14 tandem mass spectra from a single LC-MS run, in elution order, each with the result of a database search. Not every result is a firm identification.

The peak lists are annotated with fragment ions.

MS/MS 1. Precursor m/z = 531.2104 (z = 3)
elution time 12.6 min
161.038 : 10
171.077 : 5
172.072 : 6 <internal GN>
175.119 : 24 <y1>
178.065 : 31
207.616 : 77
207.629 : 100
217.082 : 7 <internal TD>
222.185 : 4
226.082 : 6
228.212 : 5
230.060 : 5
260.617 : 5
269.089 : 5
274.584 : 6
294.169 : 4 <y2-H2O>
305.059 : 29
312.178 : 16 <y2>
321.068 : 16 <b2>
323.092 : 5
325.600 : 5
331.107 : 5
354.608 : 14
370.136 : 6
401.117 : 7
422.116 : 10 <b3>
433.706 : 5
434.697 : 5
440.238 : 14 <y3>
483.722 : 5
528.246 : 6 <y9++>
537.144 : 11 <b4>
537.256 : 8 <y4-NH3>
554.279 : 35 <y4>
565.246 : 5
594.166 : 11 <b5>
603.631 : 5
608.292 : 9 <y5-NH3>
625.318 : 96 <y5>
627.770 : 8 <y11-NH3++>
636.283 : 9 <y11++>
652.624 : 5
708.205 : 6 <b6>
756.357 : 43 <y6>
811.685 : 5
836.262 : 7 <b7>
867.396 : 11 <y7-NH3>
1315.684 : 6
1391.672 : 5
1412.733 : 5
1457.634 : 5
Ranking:
* C[Carbamidomethyl]C[Carbamidomethyl]TDGNQMANQHR [secure, 99%]

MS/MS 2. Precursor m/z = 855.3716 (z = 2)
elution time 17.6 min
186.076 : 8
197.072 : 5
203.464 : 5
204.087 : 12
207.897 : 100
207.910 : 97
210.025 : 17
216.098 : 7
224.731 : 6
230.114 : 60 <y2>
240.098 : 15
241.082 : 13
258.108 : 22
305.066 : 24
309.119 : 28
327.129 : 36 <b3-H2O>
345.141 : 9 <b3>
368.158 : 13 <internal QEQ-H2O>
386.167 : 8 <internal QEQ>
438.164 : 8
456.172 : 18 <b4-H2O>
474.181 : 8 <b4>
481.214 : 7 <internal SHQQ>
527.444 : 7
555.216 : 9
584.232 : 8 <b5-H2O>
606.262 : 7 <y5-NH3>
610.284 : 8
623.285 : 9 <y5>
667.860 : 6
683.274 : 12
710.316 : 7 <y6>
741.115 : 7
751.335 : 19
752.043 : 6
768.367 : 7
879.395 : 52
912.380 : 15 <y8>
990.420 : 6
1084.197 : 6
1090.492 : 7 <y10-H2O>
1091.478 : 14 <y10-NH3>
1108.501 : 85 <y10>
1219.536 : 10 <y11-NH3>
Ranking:
* ESQEQPVSDSHQQPN [favoured, 70%]
* EQSEQPVSDSHQQPN [outside chance, 30%]
The order of two neighbouring residues is in doubt.

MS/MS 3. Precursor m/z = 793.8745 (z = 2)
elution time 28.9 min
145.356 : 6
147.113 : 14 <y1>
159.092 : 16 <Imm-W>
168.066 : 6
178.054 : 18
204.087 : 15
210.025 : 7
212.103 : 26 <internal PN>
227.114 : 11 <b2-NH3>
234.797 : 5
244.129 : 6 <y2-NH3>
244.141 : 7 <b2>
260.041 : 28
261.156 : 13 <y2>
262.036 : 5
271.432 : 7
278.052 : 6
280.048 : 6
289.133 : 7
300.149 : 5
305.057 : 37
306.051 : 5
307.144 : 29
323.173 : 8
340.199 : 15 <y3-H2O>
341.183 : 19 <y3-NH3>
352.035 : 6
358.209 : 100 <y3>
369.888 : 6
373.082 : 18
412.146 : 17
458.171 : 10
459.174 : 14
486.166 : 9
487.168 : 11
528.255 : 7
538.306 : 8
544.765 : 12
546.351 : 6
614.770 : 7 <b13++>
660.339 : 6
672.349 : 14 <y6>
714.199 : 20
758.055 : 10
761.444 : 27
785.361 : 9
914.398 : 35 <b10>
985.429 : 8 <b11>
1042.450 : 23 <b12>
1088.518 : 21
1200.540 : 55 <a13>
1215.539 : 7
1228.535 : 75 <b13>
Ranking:
* SRPGESAGGDAGWPNK isolated at M+1 [probable, 90%]

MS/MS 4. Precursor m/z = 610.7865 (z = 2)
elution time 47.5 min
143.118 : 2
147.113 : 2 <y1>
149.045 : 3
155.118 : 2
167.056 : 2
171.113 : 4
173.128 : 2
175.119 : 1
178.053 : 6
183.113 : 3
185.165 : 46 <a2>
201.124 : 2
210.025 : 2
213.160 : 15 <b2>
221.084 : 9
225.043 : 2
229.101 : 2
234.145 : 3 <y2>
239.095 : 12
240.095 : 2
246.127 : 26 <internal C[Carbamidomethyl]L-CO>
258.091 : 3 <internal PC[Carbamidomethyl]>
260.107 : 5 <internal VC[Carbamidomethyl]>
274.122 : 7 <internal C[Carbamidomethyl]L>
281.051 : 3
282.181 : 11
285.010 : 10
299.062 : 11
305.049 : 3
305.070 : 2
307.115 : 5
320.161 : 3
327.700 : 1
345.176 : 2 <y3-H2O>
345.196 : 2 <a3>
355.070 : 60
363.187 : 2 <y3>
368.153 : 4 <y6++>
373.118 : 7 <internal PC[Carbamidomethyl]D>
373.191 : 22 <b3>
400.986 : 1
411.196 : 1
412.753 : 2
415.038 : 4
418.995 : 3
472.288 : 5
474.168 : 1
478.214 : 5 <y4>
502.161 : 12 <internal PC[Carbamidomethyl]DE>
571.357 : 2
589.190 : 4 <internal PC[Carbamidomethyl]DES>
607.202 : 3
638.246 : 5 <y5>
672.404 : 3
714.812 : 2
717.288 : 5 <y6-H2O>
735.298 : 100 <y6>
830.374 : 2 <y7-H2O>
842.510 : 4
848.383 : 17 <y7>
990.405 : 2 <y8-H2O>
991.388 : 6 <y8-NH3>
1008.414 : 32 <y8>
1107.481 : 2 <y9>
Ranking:
* LVC[Carbamidomethyl]LPC[Carbamidomethyl]DESK [secure, 99%]

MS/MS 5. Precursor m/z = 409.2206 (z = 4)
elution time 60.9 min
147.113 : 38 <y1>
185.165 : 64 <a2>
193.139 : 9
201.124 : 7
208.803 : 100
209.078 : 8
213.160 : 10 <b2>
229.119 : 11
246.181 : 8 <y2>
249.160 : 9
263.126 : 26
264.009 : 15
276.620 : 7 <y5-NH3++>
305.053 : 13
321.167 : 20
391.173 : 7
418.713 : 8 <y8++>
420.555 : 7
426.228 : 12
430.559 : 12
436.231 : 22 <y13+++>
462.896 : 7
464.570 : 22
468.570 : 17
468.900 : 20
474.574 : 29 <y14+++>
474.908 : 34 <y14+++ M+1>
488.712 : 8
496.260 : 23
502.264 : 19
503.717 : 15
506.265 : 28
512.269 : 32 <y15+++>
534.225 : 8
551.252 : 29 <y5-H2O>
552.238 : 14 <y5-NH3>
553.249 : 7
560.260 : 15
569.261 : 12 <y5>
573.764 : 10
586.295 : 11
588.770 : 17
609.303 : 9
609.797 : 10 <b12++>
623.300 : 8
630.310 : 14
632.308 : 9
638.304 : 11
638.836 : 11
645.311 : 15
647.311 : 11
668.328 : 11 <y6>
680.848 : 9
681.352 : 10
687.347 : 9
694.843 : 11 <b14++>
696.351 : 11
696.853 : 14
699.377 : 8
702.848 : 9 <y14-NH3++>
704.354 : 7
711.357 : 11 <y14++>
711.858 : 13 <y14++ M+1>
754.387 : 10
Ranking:
* VLDAVRGSPAVDVAVK, carrying a calcium ion in place of two protons (+37.947 Da) at an undetermined site [probable, 90%]

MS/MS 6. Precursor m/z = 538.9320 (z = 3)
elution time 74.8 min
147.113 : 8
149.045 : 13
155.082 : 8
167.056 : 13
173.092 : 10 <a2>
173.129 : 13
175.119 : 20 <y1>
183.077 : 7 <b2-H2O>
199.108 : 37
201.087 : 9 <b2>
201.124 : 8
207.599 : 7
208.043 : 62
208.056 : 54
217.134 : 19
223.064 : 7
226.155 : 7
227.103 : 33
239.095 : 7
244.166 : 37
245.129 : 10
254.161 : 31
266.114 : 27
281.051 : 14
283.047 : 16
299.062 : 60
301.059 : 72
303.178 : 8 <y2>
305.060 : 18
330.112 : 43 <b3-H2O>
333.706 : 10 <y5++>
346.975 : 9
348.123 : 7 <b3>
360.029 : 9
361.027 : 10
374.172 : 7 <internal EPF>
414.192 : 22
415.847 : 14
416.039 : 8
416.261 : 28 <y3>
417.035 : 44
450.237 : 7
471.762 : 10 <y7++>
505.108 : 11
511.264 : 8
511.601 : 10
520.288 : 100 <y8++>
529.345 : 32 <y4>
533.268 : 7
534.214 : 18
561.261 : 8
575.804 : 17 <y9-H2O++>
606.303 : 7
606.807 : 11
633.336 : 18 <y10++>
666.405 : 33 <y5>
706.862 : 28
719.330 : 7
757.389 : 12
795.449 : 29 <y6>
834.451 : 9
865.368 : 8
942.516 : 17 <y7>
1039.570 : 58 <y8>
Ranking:
* EAM[Oxidation]PEPFEHLLQR isolated at M+2 [secure, 99%]

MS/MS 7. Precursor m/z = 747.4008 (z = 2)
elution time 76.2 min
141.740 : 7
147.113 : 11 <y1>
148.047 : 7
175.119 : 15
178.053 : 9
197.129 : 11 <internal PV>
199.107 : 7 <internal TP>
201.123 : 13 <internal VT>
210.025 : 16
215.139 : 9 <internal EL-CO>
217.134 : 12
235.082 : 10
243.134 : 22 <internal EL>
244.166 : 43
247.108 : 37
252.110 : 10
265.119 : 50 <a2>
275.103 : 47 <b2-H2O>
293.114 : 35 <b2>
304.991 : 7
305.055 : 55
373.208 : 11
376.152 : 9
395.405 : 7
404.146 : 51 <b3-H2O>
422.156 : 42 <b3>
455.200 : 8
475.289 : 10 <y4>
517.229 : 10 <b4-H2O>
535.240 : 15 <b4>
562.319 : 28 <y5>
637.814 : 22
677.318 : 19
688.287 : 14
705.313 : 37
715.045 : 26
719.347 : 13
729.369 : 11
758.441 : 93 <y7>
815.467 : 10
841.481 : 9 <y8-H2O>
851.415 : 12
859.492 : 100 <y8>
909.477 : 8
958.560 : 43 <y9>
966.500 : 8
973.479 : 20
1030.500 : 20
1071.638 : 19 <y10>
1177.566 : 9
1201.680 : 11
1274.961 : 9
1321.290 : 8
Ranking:
* EYELVTPVSTNLK isolated at M+1 [secure, 99%]

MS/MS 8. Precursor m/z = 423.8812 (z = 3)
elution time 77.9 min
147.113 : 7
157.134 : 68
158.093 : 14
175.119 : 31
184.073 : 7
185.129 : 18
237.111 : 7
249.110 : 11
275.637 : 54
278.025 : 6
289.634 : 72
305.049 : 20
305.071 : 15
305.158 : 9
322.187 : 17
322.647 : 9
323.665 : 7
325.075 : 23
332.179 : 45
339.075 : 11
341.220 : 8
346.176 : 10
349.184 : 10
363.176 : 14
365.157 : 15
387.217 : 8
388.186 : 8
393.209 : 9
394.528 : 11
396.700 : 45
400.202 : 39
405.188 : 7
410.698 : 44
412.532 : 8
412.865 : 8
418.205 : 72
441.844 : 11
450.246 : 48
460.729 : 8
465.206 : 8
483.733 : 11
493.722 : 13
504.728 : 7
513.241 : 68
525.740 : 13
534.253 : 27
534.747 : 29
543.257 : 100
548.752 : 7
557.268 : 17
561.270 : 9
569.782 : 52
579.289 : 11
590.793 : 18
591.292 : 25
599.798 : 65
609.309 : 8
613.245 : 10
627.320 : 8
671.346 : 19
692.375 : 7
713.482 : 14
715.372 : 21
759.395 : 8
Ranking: unidentified

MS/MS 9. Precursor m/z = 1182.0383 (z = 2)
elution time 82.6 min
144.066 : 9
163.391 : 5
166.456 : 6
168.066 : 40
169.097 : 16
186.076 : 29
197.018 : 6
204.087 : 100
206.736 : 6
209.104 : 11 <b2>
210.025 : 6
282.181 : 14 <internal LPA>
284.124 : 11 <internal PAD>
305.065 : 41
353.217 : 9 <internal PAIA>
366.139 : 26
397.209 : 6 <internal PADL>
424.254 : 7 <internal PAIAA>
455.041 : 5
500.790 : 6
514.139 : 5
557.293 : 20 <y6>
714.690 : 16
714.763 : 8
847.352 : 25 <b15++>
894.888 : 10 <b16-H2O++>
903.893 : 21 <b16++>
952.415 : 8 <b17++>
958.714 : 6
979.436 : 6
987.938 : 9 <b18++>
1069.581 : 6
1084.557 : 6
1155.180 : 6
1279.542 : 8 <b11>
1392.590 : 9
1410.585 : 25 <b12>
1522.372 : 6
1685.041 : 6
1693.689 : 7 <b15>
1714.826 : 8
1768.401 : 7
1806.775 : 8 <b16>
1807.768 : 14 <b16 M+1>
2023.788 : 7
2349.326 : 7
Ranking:
* AHC[Carbamidomethyl]LSEVEHDTMPADLPAIAAD [probable, 90%]

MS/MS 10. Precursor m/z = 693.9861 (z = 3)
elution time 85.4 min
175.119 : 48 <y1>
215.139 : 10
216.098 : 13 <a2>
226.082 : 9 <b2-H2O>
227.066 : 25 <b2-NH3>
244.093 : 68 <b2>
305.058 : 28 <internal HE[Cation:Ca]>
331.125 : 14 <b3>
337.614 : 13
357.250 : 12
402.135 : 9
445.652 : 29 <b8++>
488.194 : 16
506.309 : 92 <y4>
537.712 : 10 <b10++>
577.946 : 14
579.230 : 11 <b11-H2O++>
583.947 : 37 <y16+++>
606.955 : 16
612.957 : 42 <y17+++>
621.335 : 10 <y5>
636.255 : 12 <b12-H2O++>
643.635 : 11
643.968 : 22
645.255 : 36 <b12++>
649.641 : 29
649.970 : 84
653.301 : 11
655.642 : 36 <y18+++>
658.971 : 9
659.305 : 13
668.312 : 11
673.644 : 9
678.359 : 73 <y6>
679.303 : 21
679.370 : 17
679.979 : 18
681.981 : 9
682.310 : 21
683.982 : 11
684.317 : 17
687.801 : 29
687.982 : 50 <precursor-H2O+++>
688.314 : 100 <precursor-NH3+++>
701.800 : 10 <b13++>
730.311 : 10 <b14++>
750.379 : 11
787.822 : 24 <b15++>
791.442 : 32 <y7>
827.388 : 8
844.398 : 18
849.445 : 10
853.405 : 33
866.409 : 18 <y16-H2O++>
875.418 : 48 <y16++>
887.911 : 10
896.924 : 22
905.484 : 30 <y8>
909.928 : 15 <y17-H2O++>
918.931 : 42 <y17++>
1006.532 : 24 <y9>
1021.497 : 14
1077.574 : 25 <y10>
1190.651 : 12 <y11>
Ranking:
* DQSPASHEIATNLGDFALR with a calcium ion in place of two protons (+37.947 Da) (unlocalised) [uncertain, 45%]
* DQSPASHEIATNLGDFAIR and a calcium ion in place of two protons (+37.947 Da), position not fixed by the fragments [uncertain, 45%]
Leucine and isoleucine cannot be told apart here.

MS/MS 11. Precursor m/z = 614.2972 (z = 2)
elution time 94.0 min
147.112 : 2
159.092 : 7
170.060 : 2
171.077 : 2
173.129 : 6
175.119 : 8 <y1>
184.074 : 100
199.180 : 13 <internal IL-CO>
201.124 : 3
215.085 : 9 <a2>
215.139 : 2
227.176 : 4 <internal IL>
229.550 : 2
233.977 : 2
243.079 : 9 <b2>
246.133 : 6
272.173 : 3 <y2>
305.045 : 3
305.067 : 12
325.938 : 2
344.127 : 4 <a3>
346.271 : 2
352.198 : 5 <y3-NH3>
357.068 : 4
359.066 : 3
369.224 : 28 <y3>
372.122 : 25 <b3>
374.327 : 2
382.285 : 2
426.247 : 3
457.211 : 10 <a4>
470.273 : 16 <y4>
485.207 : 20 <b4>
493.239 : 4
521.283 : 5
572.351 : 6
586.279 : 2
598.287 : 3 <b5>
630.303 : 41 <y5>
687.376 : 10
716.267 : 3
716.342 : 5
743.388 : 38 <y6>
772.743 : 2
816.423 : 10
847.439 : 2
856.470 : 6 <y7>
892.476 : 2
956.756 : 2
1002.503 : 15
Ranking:
* C[Pyro-carbamidomethyl]VEILC[Carbamidomethyl]TPPR [favoured, 75%]

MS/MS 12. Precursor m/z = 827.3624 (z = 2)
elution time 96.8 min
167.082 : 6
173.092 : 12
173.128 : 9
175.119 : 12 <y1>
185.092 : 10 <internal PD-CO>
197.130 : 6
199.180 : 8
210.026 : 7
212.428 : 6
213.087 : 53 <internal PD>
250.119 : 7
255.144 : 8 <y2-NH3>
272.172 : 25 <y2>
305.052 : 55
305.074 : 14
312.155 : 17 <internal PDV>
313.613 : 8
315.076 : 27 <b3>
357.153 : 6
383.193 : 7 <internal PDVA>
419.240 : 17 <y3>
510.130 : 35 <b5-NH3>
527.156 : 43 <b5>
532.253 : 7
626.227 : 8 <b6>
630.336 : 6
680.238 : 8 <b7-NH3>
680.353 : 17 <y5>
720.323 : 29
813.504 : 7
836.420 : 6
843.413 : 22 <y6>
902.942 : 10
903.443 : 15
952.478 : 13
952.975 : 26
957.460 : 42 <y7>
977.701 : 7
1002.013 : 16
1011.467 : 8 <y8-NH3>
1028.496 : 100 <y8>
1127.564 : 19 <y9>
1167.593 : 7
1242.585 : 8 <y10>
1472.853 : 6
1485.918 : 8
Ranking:
* C[Carbamidomethyl]GN[Ammonia-loss]PDVANYNFFPR [favoured, 75%]

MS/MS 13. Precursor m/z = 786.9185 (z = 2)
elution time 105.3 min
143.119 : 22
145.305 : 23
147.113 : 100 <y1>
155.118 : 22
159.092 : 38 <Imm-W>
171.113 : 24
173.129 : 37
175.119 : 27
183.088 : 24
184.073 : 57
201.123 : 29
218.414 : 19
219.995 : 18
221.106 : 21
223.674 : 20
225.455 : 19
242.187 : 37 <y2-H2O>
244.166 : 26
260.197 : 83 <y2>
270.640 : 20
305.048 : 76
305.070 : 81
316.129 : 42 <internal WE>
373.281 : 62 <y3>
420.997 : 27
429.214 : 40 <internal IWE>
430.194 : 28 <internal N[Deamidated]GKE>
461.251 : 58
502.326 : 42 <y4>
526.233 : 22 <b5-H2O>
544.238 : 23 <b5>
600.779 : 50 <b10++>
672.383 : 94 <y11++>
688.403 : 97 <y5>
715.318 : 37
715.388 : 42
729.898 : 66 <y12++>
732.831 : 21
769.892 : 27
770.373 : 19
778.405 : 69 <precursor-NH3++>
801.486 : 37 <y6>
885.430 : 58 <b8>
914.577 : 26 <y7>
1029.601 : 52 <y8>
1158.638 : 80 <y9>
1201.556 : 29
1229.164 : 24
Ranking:
* NN[Deamidated]GKEDLIWEILK [secure, 98%]

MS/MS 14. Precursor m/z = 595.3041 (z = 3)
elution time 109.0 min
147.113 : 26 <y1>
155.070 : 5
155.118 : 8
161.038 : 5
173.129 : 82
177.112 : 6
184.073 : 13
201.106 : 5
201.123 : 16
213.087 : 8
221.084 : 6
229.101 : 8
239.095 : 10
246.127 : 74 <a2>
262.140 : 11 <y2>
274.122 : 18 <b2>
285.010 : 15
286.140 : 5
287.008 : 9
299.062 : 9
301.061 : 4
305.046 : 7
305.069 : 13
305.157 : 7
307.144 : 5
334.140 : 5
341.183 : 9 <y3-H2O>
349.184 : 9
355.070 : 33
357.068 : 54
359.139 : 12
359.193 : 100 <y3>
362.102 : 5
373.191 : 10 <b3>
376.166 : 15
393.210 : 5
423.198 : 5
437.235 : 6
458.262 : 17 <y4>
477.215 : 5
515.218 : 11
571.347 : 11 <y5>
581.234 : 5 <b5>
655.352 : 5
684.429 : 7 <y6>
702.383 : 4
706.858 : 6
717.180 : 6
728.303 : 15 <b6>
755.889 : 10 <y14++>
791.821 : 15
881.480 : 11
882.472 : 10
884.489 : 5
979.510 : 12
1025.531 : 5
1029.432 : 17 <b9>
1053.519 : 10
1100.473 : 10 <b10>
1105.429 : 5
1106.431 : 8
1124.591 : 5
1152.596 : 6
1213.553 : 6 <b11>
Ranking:
* C[Carbamidomethyl]LVGEFVSDALLVPDK plus a sodium ion in place of a proton (+21.982 Da), site not determined [probable, 90%]

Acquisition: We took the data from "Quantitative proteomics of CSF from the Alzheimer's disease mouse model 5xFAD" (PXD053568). This sample is of Mus musculus origin. The sample: material: cerebrospinal fluid. The digestion used trypsin. How were the spectra acquired? On Q Exactive HF, using HCD.